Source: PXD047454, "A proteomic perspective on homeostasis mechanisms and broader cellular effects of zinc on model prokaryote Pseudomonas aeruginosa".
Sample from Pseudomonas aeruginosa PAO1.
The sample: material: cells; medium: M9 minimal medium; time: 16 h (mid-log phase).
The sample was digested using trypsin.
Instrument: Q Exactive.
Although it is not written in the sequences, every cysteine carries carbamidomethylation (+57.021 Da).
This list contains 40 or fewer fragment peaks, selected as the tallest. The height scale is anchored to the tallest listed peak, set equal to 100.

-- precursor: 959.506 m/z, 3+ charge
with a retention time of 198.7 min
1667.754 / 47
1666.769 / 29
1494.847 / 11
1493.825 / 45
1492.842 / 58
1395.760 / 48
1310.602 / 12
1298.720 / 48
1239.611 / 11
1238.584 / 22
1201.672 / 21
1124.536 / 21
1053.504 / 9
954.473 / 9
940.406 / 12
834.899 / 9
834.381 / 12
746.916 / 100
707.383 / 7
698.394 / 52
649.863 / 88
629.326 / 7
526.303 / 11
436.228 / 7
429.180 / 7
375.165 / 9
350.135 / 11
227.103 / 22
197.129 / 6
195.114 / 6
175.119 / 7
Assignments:
175.12,y(1) +R
436.23,y(4) +GGF
707.38,y(7) +GTI
1201.67,y(12)
1298.72,y(13) +P
649.86,y(13) 2+
1395.76,y(14) +P
698.39,y(14) 2+
1492.84,y(15) +P
746.92,y(15) 2+
350.14,b(3) +YAD
940.41,b(8)
1053.50,b(9) +I
1124.54,b(10) +A
195.11,int(PP)
197.13,int(PV)
Best match: YADIQDAYIAIFPPPPVQGLGTIGGFR
Reliability: 90%
Next best: -
Modified residues: none; Monoisotopic mass: 2875.4909 Da; Explained intensity: 66%; Bonds covered: 11 of 26; Precursor neutral mass: 2875.496 Da